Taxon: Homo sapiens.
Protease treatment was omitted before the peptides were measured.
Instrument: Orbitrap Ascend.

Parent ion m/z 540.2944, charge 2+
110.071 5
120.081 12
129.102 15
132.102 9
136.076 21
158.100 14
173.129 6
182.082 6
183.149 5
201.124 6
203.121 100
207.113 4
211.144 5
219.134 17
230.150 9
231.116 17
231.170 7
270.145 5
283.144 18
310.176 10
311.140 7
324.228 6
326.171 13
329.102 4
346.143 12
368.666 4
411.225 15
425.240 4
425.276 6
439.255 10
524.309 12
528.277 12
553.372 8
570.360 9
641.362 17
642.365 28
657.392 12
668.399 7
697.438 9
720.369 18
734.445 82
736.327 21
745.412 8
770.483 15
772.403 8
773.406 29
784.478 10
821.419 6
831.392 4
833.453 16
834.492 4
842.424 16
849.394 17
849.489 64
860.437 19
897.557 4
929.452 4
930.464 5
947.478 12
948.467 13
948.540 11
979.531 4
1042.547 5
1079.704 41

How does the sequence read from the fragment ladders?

The neutral mass calculated from the precursor m/z 540.2944 and charge 2+ is 1078.574 Da.

y series, reading in from the C-terminus, initial value water plus a proton (19.018):
y1 182.082: +163.064 = Y
y2 310.176: +128.094 = K
y3 411.225: +101.049 = T
y4 524.309: +113.084 = L/I
y6 734.445: +210.136 = a gap that could be L/I + P
y8 948.540: +214.095 = a gap that could be D + V
Taking the last y ion from MH+ leaves 131.04 = M

b-ion series, N-terminus onward, starting at 1.007 (a proton):
b2 231.116: +230.109 = a gap that could be E + T, or M + V
b3 346.143: +115.027 = D

b 231.116 plus y 948.540 differs from the neutral mass plus two protons by 99.07 = V

These singly charged ions give only part of the sequence: MVD(210.136 Da)LTKY. Each L may be isoleucine.

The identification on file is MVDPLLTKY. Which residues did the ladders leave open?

210.136 = PL (calculated 210.137)
Total: 1078.573 Da calculated, 1078.574 Da from the precursor.

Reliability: very high, 99%
Fragment annotation: 182.082 (y1), 310.176 (y2), 411.225 (y3), 524.309 (y4), 734.445 (y6), 425.240 (y7²⁺), 948.540 (y8), 231.116 (b2), 346.143 (b3), 203.121 (a2), 324.228 (internal PLL), 326.171 (internal DPL), 425.276 (internal PLLT), 439.255 (internal DPLL), 553.372 (internal PLLTK), 136.076 (immonium Y)
Further peaks fit a co-eluting peptide: FYISPVNKL, 2+, precursor 540.81. Ions: 132.102 (y1), 311.140 (b2), 570.360 (y5), 657.392 (y6), 770.483 (y7), 821.419 (b7)